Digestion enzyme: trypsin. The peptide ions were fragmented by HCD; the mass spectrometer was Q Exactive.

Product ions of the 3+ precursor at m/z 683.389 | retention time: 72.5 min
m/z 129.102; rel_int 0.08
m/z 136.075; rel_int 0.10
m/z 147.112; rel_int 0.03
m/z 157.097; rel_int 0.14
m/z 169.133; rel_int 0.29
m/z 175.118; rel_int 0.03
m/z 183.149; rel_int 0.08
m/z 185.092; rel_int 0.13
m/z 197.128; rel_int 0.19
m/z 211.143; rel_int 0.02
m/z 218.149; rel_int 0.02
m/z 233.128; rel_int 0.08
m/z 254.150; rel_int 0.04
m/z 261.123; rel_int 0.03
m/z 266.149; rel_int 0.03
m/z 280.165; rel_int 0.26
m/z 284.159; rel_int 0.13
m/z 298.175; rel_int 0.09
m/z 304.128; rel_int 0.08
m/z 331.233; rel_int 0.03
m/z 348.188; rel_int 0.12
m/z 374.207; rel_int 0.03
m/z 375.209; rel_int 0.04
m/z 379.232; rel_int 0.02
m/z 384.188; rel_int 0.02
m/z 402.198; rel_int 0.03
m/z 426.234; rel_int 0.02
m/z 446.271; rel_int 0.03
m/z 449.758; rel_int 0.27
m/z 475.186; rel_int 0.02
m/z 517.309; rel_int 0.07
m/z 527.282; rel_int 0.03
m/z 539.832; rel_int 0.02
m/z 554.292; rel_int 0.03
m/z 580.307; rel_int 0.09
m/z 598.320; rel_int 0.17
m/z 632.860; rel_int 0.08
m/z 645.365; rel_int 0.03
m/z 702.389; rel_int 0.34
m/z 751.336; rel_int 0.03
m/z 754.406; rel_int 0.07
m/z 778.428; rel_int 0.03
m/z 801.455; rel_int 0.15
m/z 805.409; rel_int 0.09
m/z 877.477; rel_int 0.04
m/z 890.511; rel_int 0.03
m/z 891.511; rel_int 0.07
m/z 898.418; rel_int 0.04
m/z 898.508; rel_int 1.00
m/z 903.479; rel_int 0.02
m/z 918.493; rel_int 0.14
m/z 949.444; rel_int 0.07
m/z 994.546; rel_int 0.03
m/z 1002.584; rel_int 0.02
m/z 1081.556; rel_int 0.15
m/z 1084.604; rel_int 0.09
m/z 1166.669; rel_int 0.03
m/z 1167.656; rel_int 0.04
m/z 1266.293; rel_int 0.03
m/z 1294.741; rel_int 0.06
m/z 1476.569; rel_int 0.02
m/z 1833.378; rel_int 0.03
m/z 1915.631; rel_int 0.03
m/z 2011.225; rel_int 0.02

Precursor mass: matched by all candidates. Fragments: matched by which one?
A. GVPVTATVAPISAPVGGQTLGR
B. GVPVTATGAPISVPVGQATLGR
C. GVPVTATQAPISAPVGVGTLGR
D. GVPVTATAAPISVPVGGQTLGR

The answer is GVPVTATGAPISVPVGQATLGR, option B.

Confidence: confident, 99%
Marked peaks:
- 129.102: a2
- 157.097: b2
- 169.133: int VP-CO
- 175.118: y1
- 183.149: int PI-CO
- 197.128: int VP
- 211.143: int PI
- 254.150: b3
- 266.149: int SVP-H2O
- 280.165: int PVT-H2O
- 284.159: int SVP
- 298.175: int PVT
- 446.271: y4
- 449.758: y9++
- 517.309: y5
- 527.282: int PVTATG
- 554.292: int PVGQAT
- 645.365: y6
- 702.389: y7
- 754.406: b9
- 801.455: y8
- 898.508: y9
- 1084.604: y11
- 1294.741: y13